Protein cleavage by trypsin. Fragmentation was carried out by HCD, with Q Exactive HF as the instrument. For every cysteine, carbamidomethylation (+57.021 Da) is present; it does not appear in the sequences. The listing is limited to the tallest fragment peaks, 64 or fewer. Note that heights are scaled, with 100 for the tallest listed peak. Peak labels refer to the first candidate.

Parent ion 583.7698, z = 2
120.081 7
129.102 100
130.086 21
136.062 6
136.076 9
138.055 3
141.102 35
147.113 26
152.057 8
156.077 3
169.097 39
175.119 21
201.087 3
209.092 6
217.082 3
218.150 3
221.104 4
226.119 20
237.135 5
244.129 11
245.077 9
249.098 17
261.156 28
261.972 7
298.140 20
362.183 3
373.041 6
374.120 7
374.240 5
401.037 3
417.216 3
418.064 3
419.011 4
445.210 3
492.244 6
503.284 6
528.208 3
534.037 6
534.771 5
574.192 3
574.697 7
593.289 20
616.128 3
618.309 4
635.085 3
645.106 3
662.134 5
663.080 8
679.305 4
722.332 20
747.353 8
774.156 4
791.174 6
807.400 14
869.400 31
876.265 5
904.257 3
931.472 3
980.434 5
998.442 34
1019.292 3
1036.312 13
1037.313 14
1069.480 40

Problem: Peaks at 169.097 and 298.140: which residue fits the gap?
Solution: A residue mass of 129.043, that of glutamate (E), matches the observed gap of 129.043.

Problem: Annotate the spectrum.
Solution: y1 (175.119) | y4 (492.244) | y5 (593.289) | y6 (722.332) | y7 (869.400) | y8 (998.442) | y9 (1069.480) | b2 (169.097) | b3 (298.140) | b4 (445.210) | y8-H2O (980.434) | a2 (141.102) | a4 (417.216) | imm F (120.081)

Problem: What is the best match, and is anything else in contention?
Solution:
1. PAEFETTSER, very strong

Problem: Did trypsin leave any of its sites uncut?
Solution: No site was missed.

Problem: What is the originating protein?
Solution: Ephrin type-B receptor 3 (EPHB3, P54753), residues 537 to 546.